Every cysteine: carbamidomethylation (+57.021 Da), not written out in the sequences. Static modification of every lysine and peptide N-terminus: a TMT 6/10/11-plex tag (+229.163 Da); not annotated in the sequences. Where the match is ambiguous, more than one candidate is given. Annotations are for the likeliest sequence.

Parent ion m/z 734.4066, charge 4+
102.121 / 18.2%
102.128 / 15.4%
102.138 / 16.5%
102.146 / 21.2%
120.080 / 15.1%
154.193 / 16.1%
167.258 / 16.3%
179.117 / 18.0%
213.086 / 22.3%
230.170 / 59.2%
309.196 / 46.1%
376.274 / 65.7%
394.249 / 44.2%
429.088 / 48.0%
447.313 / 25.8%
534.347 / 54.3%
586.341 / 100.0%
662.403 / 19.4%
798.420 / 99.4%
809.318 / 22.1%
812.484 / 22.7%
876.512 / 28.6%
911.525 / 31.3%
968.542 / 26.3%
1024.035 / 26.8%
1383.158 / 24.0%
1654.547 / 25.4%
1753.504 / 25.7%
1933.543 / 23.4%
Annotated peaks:
imm F 120.08
int. DP 213.09
intact tag 230.17
y1 376.27
y2 447.31
y3 534.35
b3 586.34
y4 662.40
b5 798.42
y11²⁺ 876.51
b7 968.54
b14²⁺ 1024.04
Candidate: QIDPDLGSQEDFKDLLQSAK
Certainty: probable, 90%
Also possible: -
Elemental formula: C121[13C]12H215N28[15N]3O42
Precursor mass error: +0.6 ppm
Share of listed intensity explained: 56%
Bond coverage: 9 of 19
Residues the ladder does not order: Q1-D3, P4-D5, L6-G7, S8-Q9, E10-D14

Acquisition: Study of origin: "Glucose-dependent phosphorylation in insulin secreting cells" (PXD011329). The origin of the sample is Rattus norvegicus. Sample details: strain: INS-1E; material: cell lysate; medium: Krebs-Ringer bicarbonate HEPES buffer; multiplexed conditions: high glucose 16.7 mM and low glucose 2.5 mM at 5, 30 and 60 min. Digestion was done with trypsin. The instrument in this experiment was LTQ Orbitrap Elite.